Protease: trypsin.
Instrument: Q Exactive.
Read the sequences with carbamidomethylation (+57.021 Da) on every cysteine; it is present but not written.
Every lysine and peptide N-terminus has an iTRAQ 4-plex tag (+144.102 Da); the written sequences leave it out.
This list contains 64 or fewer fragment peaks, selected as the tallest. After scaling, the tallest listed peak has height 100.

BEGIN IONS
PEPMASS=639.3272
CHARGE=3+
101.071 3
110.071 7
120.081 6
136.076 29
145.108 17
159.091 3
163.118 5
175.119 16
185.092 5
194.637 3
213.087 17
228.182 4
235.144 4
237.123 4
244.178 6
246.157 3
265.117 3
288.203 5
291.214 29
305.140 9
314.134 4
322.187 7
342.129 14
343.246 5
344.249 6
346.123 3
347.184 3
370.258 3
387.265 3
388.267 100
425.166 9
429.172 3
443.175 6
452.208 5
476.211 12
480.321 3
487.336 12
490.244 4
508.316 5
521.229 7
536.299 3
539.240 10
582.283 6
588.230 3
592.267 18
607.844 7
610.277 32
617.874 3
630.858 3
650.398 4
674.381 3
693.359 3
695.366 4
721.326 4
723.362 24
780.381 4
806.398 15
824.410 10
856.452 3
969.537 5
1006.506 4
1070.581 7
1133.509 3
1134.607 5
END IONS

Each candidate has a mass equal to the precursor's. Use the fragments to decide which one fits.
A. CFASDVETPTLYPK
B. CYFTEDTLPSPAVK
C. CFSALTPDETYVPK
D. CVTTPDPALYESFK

Candidate C. b and y ions matched: 6 for A, 2 for B, 11 for C and 2 for D.

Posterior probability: 99%
Marked peaks: immonium F at 120.081; immonium Y at 136.076; tag ion at 145.108; int. PD-CO at 185.092; y2²⁺ at 194.637; int. PD at 213.087; int. TY-CO at 237.123; int. TY at 265.117; y1 at 291.214; b1 at 305.140; int. TPD at 314.134; int. PDE at 342.129; int. DET at 346.123; y2-H2O at 370.258; y2 at 388.267; int. TPDE at 443.175; b2 at 452.208; y3 at 487.336; b3-H2O at 521.229; b3 at 539.240; a4 at 582.283; b4-H2O at 592.267; b4 at 610.277; y4 at 650.398; a5 at 695.366; b5 at 723.362; b6-H2O at 806.398; b6 at 824.410